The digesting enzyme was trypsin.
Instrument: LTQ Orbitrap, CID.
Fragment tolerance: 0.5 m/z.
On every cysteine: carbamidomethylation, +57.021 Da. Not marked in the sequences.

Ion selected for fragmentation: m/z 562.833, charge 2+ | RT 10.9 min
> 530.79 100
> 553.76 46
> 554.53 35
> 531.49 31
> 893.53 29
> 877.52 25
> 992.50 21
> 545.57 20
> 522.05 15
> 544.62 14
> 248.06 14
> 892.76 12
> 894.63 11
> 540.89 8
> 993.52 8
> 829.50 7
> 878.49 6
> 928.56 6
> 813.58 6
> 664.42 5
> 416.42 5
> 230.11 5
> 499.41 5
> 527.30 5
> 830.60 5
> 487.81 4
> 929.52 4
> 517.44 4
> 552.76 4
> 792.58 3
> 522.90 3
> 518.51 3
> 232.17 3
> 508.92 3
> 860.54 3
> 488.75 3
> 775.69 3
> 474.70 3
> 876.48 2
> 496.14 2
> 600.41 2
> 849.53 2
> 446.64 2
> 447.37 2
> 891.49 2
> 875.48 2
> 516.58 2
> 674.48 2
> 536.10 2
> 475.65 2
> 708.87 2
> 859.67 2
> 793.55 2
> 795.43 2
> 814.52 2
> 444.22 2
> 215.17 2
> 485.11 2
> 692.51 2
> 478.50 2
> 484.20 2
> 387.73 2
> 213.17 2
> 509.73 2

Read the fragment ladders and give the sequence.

The precursor sits at m/z 562.833 with charge 2+, so the neutral mass is 1123.651 Da.

The y-ion series, read from the C-terminus, with a start of 19.018 (water plus a proton):
y2 248.06: +229.04 = maybe D + N, or K/Q + T; order not shown
y4 416.42: +168.36 = maybe A + P; order not shown
y5 517.44: +101.02 = T
y6 664.42: +146.98 = a mass that would fit F, or M(+15.99)
y7 792.58: +128.16 = K/Q
y8 893.53: +100.95 = T
y9 992.50: +98.97 = V
MH+ exceeds the last y ion by 132.16, corresponding to a gap (residues unknown)

b ions read from the N-terminal end; the starting point is a proton (1.007):
b2 232.17: +231.16 = maybe A + C(+57.02); order not shown
b? 877.52: +645.35 = a gap (residues unknown)
From the final b ion to the whole peptide (MH+ minus water): 229.13 = maybe D + N, or K/Q + T; order not shown

Putting the steps together: <gap 132.16>VT(K/Q)<gap 146.98>T<gap 168.36><gap 229.04>. This is not a full sequence.

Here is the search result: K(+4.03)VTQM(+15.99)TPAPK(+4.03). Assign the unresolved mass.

132.16: K(+4.03), 132.120 by calculation
146.98: M(+15.99), 147.035 by calculation
168.36: PA, 168.090 by calculation
229.04: PK(+4.03), 229.173 by calculation
Total: 1123.651 Da calculated, 1123.651 Da from the precursor.

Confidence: almost certain
Labelled peaks: 553.76 precursor-H2O++, 893.53 y(8), 877.52 b(8), 992.50 y(9), 248.06 y(2), 894.63 y(8) 13C, 993.52 y(9) 13C, 878.49 b(8) 13C, 664.42 y(6), 416.42 y(4), 499.41 y(5)-H2O, 517.44 y(5), 792.58 y(7), 232.17 b(2), 860.54 b(8)-NH3, 876.48 y(8)-NH3, 849.53 a(8), 447.37 y(8)++, 875.48 y(8)-H2O, 793.55 y(7) 13C